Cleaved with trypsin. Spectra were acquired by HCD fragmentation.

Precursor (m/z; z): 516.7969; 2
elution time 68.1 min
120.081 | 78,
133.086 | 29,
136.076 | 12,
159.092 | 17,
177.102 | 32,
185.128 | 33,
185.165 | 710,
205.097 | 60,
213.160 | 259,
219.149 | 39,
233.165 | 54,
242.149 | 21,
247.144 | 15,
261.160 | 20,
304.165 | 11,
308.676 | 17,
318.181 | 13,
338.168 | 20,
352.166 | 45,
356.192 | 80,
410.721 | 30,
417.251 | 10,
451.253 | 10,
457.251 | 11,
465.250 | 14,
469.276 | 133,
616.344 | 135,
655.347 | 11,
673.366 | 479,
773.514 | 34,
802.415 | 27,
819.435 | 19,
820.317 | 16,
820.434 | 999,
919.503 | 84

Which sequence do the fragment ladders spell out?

The uncharged mass of the precursor at m/z 516.7969 (2+) is 1031.579 Da.

y-ion ladder, read starting at the C-terminus, from H2O plus a proton (19.018):
y1 185.128: +166.110 = R(+10.01)
y2 242.149: +57.021 = G
y3 356.192: +114.043 = N
y4 469.276: +113.084 = L/I
y5 616.344: +147.068 = F
y6 673.366: +57.022 = G
y7 820.434: +147.068 = F
y8 919.503: +99.069 = V
Final y -> MH+: 113.08 = L/I

The b ladder begins at 1.007 (a proton) and is read from the N-terminus:
b2 213.160: +212.153 = maybe L/I + V; order not shown
b4 417.251: +204.091 = maybe F + G; order not shown

LVFGFLNGR(+10.01) matches; calculated mass 1031.579 Da. The steps do not tell L from I, so the letters chosen there are not shown by the ladders.

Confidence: firm
What each peak is: 120.081 imm. F, 177.102 FG-CO internal, 185.128 y1, 185.165 a2, 205.097 FG internal, 213.160 b2, 219.149 VF-CO internal, 233.165 FL-CO internal, 242.149 y2, 247.144 VF internal, 261.160 FL internal, 304.165 VFG internal, 308.676 y5^2, 318.181 GFL internal, 352.166 FGF internal, 356.192 y3, 410.721 y7^2, 417.251 b4, 465.250 FGFL internal, 469.276 y4, 616.344 y5, 673.366 y6, 820.434 y7, 919.503 y8